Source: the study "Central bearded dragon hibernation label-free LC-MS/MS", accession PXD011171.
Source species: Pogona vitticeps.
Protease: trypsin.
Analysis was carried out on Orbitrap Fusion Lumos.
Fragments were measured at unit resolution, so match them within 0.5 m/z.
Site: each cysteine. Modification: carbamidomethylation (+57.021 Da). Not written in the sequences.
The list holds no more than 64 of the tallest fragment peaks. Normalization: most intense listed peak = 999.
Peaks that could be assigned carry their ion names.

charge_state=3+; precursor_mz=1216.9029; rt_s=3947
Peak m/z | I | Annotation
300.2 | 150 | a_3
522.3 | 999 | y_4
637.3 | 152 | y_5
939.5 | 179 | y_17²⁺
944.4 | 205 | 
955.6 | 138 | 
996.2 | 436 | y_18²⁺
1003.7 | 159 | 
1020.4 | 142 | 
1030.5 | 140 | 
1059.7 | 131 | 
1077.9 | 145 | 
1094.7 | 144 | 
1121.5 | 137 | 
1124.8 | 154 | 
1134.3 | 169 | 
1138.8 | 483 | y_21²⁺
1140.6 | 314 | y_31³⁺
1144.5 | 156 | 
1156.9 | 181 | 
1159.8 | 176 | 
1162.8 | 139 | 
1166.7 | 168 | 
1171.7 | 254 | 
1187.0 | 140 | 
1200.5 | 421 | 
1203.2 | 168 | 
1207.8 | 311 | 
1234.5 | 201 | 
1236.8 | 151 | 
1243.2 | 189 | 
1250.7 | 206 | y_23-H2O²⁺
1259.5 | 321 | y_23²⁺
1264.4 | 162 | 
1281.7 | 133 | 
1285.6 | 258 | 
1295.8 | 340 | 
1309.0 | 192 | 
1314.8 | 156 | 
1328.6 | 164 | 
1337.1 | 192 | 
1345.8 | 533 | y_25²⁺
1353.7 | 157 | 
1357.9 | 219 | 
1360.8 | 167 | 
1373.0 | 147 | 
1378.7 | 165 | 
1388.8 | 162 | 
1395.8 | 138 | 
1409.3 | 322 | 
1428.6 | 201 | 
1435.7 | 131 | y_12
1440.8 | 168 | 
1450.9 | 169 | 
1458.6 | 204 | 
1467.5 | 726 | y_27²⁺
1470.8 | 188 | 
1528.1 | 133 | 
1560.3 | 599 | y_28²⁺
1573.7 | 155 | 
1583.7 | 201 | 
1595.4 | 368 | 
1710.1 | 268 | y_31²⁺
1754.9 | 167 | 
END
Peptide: TEPMAWNETAELGLDIGAQGEPLGYRPDDPSYR
Conf.: good
Alternatives: none found
Theoretical neutral mass: 3647.6838 Da | Precursor error: +0.8 ppm | Intensity explained: 37% | From protein: Catenin beta-1 isoform X1 (CTNNB1, A0A6J0UYI3) | Taxon: Pogona vitticeps | Residues whose order the peaks leave open: T1-E2, P3-A5, N7-E8, T9-A10, E11-L12, G13-D15, G17-E21, P22-D28, P30-R33